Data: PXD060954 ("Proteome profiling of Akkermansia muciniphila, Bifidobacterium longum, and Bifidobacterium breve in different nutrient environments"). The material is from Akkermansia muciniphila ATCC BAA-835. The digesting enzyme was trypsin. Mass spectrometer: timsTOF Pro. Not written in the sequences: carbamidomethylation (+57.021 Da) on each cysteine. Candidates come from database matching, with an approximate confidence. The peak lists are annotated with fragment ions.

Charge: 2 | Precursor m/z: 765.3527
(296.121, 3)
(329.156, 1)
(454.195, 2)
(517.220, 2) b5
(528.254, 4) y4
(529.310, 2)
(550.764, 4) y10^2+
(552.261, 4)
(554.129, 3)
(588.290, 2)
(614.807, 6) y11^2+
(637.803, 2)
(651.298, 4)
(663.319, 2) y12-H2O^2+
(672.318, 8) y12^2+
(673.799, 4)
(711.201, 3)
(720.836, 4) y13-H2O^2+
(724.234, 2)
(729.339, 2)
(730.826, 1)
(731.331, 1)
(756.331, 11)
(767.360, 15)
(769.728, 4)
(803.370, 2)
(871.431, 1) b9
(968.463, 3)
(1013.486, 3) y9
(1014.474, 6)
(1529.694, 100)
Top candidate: ADDKSPSVAMHSER 0.90
Modified residues: none
Molecular formula: C61H100N20O24S
Theoretical neutral mass: 1528.6940 Da
Mass error: -2.1 ppm
Protein's organism: Akkermansia muciniphila
Measured neutral mass: 1528.691 Da